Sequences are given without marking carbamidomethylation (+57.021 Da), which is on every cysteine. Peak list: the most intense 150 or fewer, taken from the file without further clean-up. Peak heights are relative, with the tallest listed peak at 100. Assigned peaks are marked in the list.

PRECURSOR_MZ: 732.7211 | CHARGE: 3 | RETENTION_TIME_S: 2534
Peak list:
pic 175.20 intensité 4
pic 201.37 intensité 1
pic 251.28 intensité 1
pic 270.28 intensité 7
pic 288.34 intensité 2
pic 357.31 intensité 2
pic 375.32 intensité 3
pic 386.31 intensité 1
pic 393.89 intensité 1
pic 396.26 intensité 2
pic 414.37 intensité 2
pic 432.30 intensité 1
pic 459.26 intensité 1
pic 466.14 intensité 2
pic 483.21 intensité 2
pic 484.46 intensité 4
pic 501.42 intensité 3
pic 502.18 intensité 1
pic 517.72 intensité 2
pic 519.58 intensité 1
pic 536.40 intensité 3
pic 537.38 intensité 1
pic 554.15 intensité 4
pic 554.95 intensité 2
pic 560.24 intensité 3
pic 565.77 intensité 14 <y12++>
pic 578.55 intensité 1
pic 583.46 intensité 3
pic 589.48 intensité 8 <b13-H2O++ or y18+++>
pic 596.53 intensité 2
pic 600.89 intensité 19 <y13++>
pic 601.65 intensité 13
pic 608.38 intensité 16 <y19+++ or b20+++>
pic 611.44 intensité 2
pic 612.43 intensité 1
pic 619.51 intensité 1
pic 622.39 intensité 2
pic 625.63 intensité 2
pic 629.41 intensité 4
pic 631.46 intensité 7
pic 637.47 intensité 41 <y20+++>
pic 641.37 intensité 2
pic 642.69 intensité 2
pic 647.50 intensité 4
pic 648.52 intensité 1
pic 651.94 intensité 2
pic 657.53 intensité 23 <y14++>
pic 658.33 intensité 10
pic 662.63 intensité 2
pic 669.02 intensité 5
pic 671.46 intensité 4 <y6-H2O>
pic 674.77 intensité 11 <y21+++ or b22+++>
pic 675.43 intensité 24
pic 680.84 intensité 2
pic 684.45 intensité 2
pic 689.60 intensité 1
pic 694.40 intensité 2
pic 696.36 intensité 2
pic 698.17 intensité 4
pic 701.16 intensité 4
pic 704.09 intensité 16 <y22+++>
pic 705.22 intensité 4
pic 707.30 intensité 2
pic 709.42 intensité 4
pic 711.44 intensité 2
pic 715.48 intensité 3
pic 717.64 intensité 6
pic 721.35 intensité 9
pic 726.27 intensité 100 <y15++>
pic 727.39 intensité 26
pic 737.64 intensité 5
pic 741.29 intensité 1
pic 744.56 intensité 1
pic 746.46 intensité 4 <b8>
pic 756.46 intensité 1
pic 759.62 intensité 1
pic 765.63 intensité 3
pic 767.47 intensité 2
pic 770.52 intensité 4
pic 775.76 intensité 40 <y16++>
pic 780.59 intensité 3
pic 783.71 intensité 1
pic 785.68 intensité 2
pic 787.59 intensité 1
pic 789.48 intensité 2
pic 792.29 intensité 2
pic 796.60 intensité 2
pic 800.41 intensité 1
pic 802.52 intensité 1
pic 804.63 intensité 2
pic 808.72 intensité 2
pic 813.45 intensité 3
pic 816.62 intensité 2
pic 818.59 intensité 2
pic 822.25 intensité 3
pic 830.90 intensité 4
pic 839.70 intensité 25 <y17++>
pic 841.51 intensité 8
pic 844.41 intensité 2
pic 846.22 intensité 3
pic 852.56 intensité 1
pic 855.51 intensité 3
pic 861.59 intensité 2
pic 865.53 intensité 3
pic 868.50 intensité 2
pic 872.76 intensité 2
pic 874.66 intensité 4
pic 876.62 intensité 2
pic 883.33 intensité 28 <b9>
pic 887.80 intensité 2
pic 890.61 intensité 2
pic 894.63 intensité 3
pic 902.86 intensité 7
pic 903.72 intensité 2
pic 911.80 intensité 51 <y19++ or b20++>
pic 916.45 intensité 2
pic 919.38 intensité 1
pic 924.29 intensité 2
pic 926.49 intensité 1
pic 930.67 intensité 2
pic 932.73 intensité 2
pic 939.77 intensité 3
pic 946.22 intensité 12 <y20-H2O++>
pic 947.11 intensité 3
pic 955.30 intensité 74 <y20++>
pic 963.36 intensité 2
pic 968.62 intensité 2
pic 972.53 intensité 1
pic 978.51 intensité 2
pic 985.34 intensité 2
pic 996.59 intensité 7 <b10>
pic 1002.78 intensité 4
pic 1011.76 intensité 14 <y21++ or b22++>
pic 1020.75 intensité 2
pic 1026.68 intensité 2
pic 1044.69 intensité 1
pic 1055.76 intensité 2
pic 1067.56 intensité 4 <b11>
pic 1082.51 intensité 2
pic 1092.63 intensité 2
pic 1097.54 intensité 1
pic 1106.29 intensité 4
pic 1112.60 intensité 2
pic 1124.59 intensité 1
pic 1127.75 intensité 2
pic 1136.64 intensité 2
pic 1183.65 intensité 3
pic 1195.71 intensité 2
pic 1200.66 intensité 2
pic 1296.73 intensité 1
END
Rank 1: SSLSGSQVHLAGAAGSPRASLSR [high]
PTMs: none; Precursor mass error: +0.4 ppm; Cleavages seen: 8 of 22; Protein's organism: Pogona vitticeps; Observed mass: 2195.141 Da; Residues whose order the peaks leave open: S2-L3, S4-S6, G12-R23

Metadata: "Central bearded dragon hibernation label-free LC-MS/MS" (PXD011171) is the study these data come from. Sample species: Pogona vitticeps. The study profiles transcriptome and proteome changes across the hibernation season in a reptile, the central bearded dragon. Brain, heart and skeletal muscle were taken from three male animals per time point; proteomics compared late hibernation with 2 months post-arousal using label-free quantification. Digestion of the proteins employed trypsin. The data come from Orbitrap Fusion Lumos. Low-resolution MS/MS; allow 0.5 m/z on fragment masses.